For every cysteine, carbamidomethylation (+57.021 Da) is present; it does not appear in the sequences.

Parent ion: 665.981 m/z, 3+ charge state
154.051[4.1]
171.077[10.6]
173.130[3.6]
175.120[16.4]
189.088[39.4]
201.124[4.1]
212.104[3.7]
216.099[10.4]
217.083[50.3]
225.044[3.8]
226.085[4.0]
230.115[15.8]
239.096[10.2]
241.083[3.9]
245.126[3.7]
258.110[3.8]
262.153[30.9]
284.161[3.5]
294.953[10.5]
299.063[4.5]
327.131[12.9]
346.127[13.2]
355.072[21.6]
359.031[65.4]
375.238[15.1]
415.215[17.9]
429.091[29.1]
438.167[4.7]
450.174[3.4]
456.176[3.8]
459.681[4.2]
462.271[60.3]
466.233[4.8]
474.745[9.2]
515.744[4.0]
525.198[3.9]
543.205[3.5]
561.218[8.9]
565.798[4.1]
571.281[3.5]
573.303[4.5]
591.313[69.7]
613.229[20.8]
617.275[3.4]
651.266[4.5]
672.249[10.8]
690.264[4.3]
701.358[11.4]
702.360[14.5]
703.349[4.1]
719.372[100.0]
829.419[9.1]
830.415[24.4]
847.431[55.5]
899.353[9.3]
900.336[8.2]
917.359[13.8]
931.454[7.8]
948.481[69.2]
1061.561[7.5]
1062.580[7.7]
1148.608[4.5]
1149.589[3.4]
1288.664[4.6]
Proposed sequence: SEENTEGTSLTQQESLSR (prob. 99%)
Molecular formula: C78H130N24O37
Backbone bonds with an ion: 14 of 17
Observed mass: 1994.921 Da
Interpreted peaks: 719.372 -> y6; 591.313 -> y5; 948.481 -> y8; 462.271 -> y4; 847.431 -> y7; 217.083 -> b2; 189.088 -> a2; 262.153 -> y2; 415.215 -> y7-H2O²⁺; 175.120 -> y1; 230.115 -> TQ internal; 375.238 -> y3; 917.359 -> b9-H2O; 346.127 -> b3; 701.358 -> y6-H2O; 672.249 -> b6-H2O; 216.099 -> NT internal; 474.745 -> y8²⁺; 829.419 -> y7-H2O; 561.218 -> b5; 931.454 -> y8-NH3; 1061.561 -> y9; 466.233 -> y8-NH3²⁺; 1288.664 -> y12-H2O; 1148.608 -> y10; 573.303 -> y5-H2O; 690.264 -> b6; 565.798 -> y10-H2O²⁺; 201.124 -> SL internal; 258.110 -> QE internal; 245.126 -> y2-NH3; 212.104 -> TQ-H2O internal; 173.130 -> SL-CO internal; 543.205 -> b5-H2O

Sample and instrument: Taxon: Homo sapiens. The fragments were produced by HCD.